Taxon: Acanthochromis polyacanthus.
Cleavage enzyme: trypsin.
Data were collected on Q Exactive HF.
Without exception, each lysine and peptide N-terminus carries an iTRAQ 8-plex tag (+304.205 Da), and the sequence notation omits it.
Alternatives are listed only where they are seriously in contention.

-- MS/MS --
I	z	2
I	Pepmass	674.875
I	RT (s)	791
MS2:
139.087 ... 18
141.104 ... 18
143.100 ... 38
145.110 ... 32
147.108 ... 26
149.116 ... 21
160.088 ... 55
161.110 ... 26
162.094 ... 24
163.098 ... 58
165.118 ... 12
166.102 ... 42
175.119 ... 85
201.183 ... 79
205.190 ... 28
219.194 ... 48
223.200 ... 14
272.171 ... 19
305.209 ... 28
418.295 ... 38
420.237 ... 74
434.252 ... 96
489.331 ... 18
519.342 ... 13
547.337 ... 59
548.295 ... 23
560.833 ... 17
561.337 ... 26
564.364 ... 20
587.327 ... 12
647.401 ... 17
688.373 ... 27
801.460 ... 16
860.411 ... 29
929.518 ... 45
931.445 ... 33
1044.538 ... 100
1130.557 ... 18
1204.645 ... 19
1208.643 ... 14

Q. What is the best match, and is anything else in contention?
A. {"DQITAGNAVR": 0.99}

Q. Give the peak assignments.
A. 175.119 is y1+, 587.327 is y6+, 688.373 is y7+, 801.460 is y8+, 929.518 is y9+, 420.237 is b1+, 548.295 is b2+

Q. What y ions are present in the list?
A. y1, y6, y7, y8 and y9.

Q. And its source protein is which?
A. PurE domain-containing protein (A0A3Q1FVH4), residues 712 to 721.

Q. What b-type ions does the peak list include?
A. b1 and b2.

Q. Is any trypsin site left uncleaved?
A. Count: 0.